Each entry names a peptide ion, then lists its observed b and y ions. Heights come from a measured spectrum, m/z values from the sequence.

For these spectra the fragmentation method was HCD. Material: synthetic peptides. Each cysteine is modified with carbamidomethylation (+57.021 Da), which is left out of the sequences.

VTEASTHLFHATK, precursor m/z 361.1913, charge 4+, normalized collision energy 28
147.113 = 250 y1 | 201.123 = 148 b2 | 228.632 = 52 y4 2+ | 248.160 = 230 y2 | 302.166 = 41 y5 2+ |
319.198 = 216 y3 | 347.854 = 54 y9 3+ | 358.708 = 77 y6 2+ | 371.533 = 62 y10 3+ | 427.238 = 402 y7 2+ |
448.230 = 69 y12 3+ | 456.257 = 189 y4 | 477.761 = 189 y8 2+ | 521.277 = 443 y9 2+ | 556.796 = 1000 y10 2+ |
603.325 = 261 y5 | 621.317 = 305 y11 2+ | 716.409 = 266 y6 | 853.468 = 140 y7

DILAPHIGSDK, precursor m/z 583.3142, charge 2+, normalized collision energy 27
147.113 = 31 y1 | 229.118 = 567 b2 | 262.140 = 10 y2 | 328.672 = 37 y6 2+ | 342.202 = 629 b3 |
349.172 = 10 y3 | 377.198 = 294 y7 2+ | 406.193 = 81 y4 | 412.717 = 132 y8 2+ | 413.239 = 160 b4 |
469.259 = 372 y9 2+ | 510.292 = 3 b5 | 519.277 = 80 y5 | 525.801 = 41 y10 2+ | 647.351 = 21 b6 |
656.336 = 84 y6 | 753.389 = 1000 y7 | 760.435 = 22 b7 | 817.457 = 15 b8 | 824.426 = 406 y8 |
904.489 = 5 b9 | 937.510 = 357 y9 | 1019.516 = 16 b10

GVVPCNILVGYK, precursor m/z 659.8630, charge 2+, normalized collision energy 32
147.113 = 39 y1 | 157.097 = 174 b2 | 256.166 = 76 b3 | 310.176 = 19 y2 | 353.218 = 1 b4 |
367.198 = 94 y3 | 466.266 = 70 y4 | 483.758 = 15 y8 2+ | 532.284 = 1000 y9 2+ | 579.350 = 72 y5 |
581.818 = 70 y10 2+ | 692.434 = 29 y6 | 740.376 = 1 b7 | 806.477 = 93 y7 | 853.460 = 3 b8 |
966.508 = 109 y8 | 1063.560 = 447 y9 | 1162.629 = 14 y10 | 1172.613 = 1 b11

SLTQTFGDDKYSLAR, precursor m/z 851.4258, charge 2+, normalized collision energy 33
175.119 = 214 y1 | 201.123 = 489 b2 | 246.156 = 103 y2 | 302.171 = 158 b3 | 359.240 = 61 y3 |
430.230 = 30 b4 | 446.272 = 205 y4 | 512.757 = 30 y9 2+ | 531.277 = 90 b5 | 586.291 = 157 y10 2+ |
609.336 = 216 y5 | 636.815 = 215 y11 2+ | 700.844 = 103 y12 2+ | 737.430 = 510 y6 | 751.368 = 425 y13 2+ |
807.910 = 32 y14 2+ | 850.394 = 24 b8 | 852.457 = 366 y7 | 967.484 = 209 y8 | 1024.506 = 1000 y9 |
1171.574 = 921 y10 | 1272.622 = 823 y11 | 1400.680 = 135 y12 | 1501.728 = 91 y13